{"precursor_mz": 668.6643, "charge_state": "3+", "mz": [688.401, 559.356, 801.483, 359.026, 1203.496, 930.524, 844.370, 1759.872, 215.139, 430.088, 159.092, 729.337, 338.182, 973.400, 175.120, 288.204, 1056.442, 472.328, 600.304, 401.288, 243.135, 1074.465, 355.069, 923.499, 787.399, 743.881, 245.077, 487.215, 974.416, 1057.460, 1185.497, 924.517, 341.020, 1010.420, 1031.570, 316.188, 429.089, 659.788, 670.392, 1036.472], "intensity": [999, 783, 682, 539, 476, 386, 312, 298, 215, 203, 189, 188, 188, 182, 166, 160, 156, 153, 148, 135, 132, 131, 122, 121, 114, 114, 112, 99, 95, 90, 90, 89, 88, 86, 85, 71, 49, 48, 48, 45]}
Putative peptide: KNDEIEDETELESAIIR, near certain, 99%
PTMs: none
Theoretical neutral mass: 2002.9695 Da
Mass error: +0.8 ppm
Matched intensity: 70%
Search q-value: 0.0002
Protein's organism: Trichoplusia ni
Precursor neutral mass: 2002.971 Da
Residues the ladder does not order: K1-E4
Fragment ions: y6 688.401, y5 559.356, y7 801.483, b10 1203.496, y8 930.524, b7 844.370, EI-CO internal 215.139, b6 729.337, b8 973.400, y1 175.120, y2 288.204, b9-H2O 1056.442, y4 472.328, b5 600.304, y3 401.288, EI internal 243.135, b9 1074.465, DE internal 245.077, b4 487.215, b10-H2O 1185.497, y9 1031.570, y6-H2O 670.392

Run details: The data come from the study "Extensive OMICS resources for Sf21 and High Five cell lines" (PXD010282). Organisms in this study: Spodoptera frugiperda and Trichoplusia ni. Sample details: strain: High Five; material: cells; extract: tryptic peptides, high pH reversed-phase prefractionated; method: MaxQuant Andromeda peak list, HCD FTMS. The enzyme used for digestion was trypsin. Multiply charged fragments may be listed at their singly charged m/z, since the data were charge-deconvoluted.